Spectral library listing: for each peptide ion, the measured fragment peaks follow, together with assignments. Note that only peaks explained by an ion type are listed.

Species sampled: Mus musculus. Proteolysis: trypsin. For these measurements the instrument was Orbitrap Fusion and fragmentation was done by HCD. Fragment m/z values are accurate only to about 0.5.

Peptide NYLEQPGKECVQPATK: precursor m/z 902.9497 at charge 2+
(248.12,23) "y2"|(250.10,44) "a2"|(278.05,45) "b2"|(374.05,11) "b3-NH3"|(391.25,61) "b3"|
(416.20,69) "y4"|(417.33,24) "y4 M+1"|(520.26,30) "b4"|(521.13,12) "b4 M+1"|(648.32,15) "b5"|
(764.53,22) "y14^2+"|(875.43,34) "y8"|(894.11,23) "precursor-H2O^2+"|(1157.57,100) "y11"|(1158.55,71) "y11 M+1"|
(1261.72,8) "b11"|(1285.75,12) "y12"|(1389.67,12) "b12"|(1390.68,9) "b12 M+1"|(1414.73,10) "y13"|
(1415.70,8) "y13 M+1"|(1527.90,8) "y14"
Confidence: 0.99

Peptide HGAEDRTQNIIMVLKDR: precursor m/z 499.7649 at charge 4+
(175.05,21) "y1"|(266.16,8) "b3 or y4^2+"|(384.03,6) "b7^2+"|(418.17,22) "y3"|(496.48,11) "y12^3+ or b9-H2O^2+"|
(505.29,100) "b9^2+"|(531.30,28) "y4"|(561.86,68) "b10^2+"|(609.31,7) "b11-H2O^2+"|(618.52,24) "b11^2+"|
(630.37,18) "y5"|(684.20,18) "b12^2+"|(761.38,27) "y6"|(762.42,8) "y6 M+1"|(1009.47,4) "b9"|
(1010.39,3) "b9 M+1"|(1101.64,1) "y9"
Confidence: 0.99

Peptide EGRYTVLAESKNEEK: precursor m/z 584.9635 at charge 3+
(136.04,15) "immonium Y"|(147.02,22) "y1"|(158.95,100) "a2"|(276.21,17) "y2"|(410.32,10) "b7^2+"|
(423.26,16) "y7-H2O^2+"|(467.73,15) "y8^2+"|(573.80,23) "y10^2+"|(579.08,86) "precursor-H2O^3+"|(607.34,33) "b5"|
(678.31,23) "a6"|(706.30,81) "y12^2+ or b6"|(717.45,13) "y6-NH3"|(734.44,32) "y6"|(735.38,12) "y6 M+1"|
(739.56,24) "b13^2+"|(812.64,8) "y14^2+"|(819.47,42) "b7"|(820.44,15) "b7 M+1"|(863.39,31) "y7"|
(864.50,10) "y7 M+1"|(890.54,22) "b8"|(916.45,5) "y8-H2O"|(934.50,52) "y8"|(935.44,13) "y8 M+1"|
(1019.66,14) "b9"|(1047.57,14) "y9"|(1048.42,5) "y9 M+1"|(1106.59,8) "b10"|(1107.65,6) "b10 M+1"
Confidence: 0.99

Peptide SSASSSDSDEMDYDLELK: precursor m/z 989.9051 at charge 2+
(129.07,43) "y1-H2O"|(147.06,59) "a2 or y1"|(156.97,74) "b2-H2O"|(175.06,76) "b2"|(228.08,100) "b3-H2O"|
(246.14,26) "b3"|(260.26,72) "y2"|(315.11,52) "b4-H2O"|(333.19,31) "b4"|(402.15,49) "b5-H2O"|
(502.27,41) "y4"|(617.31,84) "y5"|(771.49,25) "y13-H2O^2+"|(780.44,51) "y6"|(781.55,28) "y6 M+1"|
(796.37,27) "a9"|(895.40,66) "y7"|(1026.52,65) "y8"|(1155.70,59) "y9"|(1156.79,48) "y9 M+1"|
(1270.67,48) "y10"|(1357.55,72) "y11"|(1358.46,32) "y11 M+1"|(1559.65,40) "y13"|(1560.70,30) "y13 M+1"
Confidence: 0.99

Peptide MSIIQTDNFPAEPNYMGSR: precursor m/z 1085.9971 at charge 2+
(136.12,8) "immonium Y"|(157.06,12) "y1-H2O"|(175.18,10) "y1"|(201.18,11) "b2-H2O"|(219.01,10) "b2"|
(314.16,38) "b3-H2O"|(319.06,12) "y3"|(332.18,28) "b3"|(417.28,12) "a4"|(445.19,14) "b4"|
(450.15,14) "y4"|(824.33,82) "y7"|(825.40,28) "y7 M+1"|(953.39,11) "y8"|(1050.48,17) "b9"|
(1121.46,100) "y10"|(1122.46,71) "y10 M+1"|(1268.64,16) "y11"|(1382.69,17) "y12"|(1497.61,7) "y13"|
(1498.60,8) "y13 M+1"|(1598.64,11) "y14"|(1599.69,12) "y14 M+1"|(1726.80,8) "y15"
Confidence: 0.99